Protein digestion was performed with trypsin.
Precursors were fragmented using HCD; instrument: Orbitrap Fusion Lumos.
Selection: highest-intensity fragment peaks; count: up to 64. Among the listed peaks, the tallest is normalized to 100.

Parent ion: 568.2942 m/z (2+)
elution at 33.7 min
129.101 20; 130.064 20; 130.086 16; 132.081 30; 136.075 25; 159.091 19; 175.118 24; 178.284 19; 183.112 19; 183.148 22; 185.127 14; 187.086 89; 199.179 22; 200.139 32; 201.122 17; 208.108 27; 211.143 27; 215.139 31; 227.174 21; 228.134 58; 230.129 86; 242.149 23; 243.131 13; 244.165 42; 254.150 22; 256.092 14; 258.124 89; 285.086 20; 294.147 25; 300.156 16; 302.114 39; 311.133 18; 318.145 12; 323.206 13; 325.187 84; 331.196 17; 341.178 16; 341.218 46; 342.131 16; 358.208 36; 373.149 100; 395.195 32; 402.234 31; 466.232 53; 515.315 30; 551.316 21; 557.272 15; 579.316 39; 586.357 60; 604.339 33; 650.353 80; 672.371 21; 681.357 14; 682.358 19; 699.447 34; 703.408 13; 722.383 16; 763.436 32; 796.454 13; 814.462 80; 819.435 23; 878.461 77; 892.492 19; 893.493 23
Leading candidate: AWDIAIATM(ox)K
P(correct): 0.99
PTMs: oxidation on M9 | Explained intensity: 44% | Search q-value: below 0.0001
Assigned peaks:
  294.147 y2
  395.195 y3
  466.232 y4
  579.316 y5
  650.353 y6
  763.436 y7
  878.461 y8
  258.124 b2
  373.149 b3
  557.272 b5
  129.101 y1-18
  130.086 y1-17
  331.196 y3-64
  402.234 y4-64
  515.315 y5-64
  586.357 y6-64
  814.462 y8-64
  230.129 a2
  300.156 int. DIA
  159.091 W immonium